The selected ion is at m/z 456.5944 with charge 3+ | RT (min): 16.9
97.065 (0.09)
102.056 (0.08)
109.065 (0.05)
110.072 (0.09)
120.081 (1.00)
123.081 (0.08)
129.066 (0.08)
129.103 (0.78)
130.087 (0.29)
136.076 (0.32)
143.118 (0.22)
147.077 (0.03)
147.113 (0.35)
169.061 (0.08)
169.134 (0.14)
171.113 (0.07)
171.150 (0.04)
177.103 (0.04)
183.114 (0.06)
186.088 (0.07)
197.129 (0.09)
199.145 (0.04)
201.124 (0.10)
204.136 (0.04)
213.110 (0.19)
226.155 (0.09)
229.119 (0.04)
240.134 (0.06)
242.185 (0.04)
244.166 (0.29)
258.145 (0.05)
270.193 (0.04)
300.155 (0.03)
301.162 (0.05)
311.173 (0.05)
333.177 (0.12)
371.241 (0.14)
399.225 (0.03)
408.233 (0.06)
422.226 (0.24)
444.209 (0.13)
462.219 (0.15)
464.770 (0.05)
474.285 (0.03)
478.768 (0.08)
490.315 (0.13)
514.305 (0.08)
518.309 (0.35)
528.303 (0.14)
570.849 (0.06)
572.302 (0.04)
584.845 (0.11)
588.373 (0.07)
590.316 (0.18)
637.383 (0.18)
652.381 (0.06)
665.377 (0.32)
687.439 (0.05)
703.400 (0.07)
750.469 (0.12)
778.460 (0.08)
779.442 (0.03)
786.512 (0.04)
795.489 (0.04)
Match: RLTFFIKEGEK
Chance of being right: 0.99
Modifications: none; Calculated monoisotopic mass: 1366.7609 Da; Precursor mass error: +0.4 ppm; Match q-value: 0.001; Protein match: Outer membrane protein assembly factor BamA (NITMOv2_3540, A0A0K2GH52); Taxon: Nitrospira moscoviensis
Peak annotations: [(120.081, "immonium F"), (129.103, "y1-H2O"), (518.309, "b4"), (147.113, "y1"), (665.377, "b5"), (130.087, "y1-NH3"), (590.316, "y5"), (637.383, "a5"), (462.219, "y4"), (371.241, "b3"), (444.209, "y4-H2O"), (490.315, "a4"), (333.177, "y3"), (750.469, "a6"), (778.460, "b6"), (102.056, "immonium E"), (703.400, "y6"), (258.145, "y2-H2O"), (270.193, "b2"), (572.302, "y5-H2O")]

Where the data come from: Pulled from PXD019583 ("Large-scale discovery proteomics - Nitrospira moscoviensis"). The sample derives from Nitrospira moscoviensis. Sample conditions: strain: M-1; genome: NZ_CP011801.1; material: cells; medium: NOB mineral salts medium with nitrite; setting: membrane bioreactor, steady state; extract: membrane protein fraction (DDM solubilised). Proteins were subjected to digestion with trypsin. MS/MS acquired on Q Exactive.